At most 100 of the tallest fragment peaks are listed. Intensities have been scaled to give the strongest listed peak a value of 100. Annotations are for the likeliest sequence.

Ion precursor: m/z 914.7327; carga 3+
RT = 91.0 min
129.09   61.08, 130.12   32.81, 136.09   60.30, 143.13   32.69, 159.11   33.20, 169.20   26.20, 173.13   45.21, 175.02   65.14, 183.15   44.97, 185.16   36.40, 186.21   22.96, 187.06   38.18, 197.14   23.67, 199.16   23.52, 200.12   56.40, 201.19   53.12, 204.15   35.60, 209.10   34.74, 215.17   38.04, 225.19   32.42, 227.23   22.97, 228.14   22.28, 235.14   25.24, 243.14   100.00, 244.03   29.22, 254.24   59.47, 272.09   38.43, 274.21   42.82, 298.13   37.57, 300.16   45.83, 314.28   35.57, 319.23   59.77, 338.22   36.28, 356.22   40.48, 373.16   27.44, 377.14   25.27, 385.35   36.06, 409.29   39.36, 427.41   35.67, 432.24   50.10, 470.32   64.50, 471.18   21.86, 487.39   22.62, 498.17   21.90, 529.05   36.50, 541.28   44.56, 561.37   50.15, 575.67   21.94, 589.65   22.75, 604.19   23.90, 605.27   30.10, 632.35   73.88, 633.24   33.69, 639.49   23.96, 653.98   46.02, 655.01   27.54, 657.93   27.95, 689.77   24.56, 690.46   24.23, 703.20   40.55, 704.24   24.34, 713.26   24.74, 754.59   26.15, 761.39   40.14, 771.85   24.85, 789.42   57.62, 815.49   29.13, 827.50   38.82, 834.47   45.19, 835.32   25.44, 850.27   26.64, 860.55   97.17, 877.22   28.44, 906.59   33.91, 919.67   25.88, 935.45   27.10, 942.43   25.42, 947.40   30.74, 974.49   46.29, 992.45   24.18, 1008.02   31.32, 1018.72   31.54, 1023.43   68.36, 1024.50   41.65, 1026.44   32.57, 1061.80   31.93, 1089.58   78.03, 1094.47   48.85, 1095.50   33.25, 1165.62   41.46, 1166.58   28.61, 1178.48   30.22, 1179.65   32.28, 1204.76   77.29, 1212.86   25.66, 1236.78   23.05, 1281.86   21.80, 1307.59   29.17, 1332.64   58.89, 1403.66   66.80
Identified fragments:
204.15 y2
319.23 y3
432.24 y4
561.37 y5
761.39 y7
860.55 y8
1023.43 y9
1094.47 y10
1165.62 y11
1236.78 y12
834.47 b7
992.45 b9
1178.48 b11
589.65 b11^2
1307.59 b12
689.77 b13^2
789.42 b15^2
1212.86 b23^2
338.22 a3
632.35 y6 or b5
136.09 imm Y
835.32 b7 13C
1024.50 y9 13C
1095.50 y10 13C
1166.58 y11 13C
Top candidate: DYSEHAMSAGEEAQAAAYVEAEIDGK, 0.99
PTMs: none
Calculated mass: 2741.1763 Da
Share of listed intensity explained: 28%
Bonds covered: 15 of 25
Protein's organism: Mycolicibacterium smegmatis
Neutral mass: 2741.176 Da
Order not fixed by the main ion series: D1-M7, S8-A9, G10-E11, E20-A21, G25-K26

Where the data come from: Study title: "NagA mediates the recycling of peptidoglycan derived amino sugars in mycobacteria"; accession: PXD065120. organism=Mycolicibacterium smegmatis. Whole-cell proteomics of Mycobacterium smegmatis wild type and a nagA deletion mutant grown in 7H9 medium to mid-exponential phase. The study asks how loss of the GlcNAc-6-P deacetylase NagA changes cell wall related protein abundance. Sample conditions: material: whole cells; medium: Middlebrook 7H9; time: mid-exponential phase (OD600 0.8); genotype: wild type. The digesting enzyme was trypsin. These spectra were measured on Orbitrap Fusion. Fragment masses are of low resolution, good to about 0.5 m/z.